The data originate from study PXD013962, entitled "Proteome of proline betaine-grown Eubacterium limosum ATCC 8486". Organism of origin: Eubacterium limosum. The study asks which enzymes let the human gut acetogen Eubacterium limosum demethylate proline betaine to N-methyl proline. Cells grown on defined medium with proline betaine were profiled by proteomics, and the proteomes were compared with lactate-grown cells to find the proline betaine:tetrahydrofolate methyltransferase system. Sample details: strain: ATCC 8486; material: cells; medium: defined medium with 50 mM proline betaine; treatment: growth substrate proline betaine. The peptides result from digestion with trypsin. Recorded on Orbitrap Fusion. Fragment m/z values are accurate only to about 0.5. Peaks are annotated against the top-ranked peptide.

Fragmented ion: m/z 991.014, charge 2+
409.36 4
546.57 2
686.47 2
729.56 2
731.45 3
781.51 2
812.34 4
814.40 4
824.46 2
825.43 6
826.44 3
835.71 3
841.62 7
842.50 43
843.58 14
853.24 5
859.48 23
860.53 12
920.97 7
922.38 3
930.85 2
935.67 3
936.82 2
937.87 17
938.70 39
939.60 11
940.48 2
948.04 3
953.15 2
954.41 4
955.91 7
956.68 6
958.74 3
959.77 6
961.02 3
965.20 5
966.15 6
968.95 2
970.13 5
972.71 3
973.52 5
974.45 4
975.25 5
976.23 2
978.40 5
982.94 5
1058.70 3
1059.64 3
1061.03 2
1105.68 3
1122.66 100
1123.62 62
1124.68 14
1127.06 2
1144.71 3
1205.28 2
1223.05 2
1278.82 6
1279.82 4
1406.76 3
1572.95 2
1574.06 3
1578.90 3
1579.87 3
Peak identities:
409.36,y_3
686.47,b_6-NH3
781.51,y_7
841.62,b_8-H2O
842.50,b_8-NH3
843.58,b_8-NH3 M+1
853.24,y_16(2+)
859.48,b_8
860.53,b_8 M+1
938.70,b_9-H2O
1105.68,y_10-NH3
1122.66,y_10
1123.62,y_10 M+1
1278.82,y_12
1279.82,y_12 M+1
1406.76,y_13
1572.95,b_15
Assignment: YLLNAQGVPPM[+15.9949]GTTIAYR
Certainty: fairly confident
Alternatives: none in contention
Molecular formula: C89H141N23O26S
Theoretical neutral mass: 1980.0139 Da
Share of listed intensity explained: 63%
Bonds covered: 6 of 17
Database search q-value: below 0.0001
Order not shown by the fragments: Y1-L2, L3-A5, G7-V8, P9-M11, G12-I15, A16-R18